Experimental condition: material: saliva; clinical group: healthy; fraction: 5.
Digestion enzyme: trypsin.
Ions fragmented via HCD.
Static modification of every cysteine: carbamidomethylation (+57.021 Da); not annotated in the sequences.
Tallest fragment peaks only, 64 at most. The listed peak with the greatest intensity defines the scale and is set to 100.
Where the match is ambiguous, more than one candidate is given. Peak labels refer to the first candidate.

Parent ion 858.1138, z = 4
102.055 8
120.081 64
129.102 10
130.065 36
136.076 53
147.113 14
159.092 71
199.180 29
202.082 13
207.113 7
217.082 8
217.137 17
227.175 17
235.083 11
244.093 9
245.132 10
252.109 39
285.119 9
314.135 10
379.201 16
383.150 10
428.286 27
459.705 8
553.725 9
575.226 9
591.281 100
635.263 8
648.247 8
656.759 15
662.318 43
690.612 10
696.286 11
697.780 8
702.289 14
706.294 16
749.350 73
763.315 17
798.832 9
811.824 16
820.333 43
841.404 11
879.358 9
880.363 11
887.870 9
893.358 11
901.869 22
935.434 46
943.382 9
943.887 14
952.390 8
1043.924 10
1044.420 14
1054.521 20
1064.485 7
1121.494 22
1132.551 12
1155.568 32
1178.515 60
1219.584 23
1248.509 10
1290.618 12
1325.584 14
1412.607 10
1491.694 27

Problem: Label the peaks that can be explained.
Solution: y1+ 147.113 | y3+ 379.201 | y5+ 591.281 | y6+ 662.318 | y7+ 749.350 | y8+ 935.434 | y10+ 1121.494 | y11+ 1178.515 | y12+ 1325.584 | y13+ 1412.607 | b2+ 252.109 | b3+ 383.150 | b10++ 575.226 | b11++ 656.759 | b12++ 706.294 | b13++ 763.315 | b14++ 820.333 | b15++ 901.869 | b16++ 952.390 | b16+++ 635.263 | b18+++ 702.289 | y1-H2O+ 129.102 | y8-NH3++ 459.705 | b2-NH3+ 235.083 | b11-NH3++ 648.247 | b12-NH3++ 697.780 | b14-NH3++ 811.824 | b15-NH3++ 893.358 | b16-H2O++ 943.382 | b16-NH3++ 943.887 | b18-H2O++ 1043.924 | b18-NH3++ 1044.420 | int(NS) 202.082 | int(DT) 217.082 | int(GGE) 244.093 | int(PDT) 314.135 | imm. E 102.055 | imm. F 120.081 | imm. Y 136.076 | imm. W 159.092

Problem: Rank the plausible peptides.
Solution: NHMEN(+0.98)GGDHRYVNNYTNSFGGEWSAPDTMK (secure, 99%)

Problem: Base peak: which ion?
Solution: m/z 591.281 is identified as y5+, representing the last 5 residues (PDTMK), charge 1+.

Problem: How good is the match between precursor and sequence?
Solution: The expected m/z is 858.1126, making the error +1.5 ppm.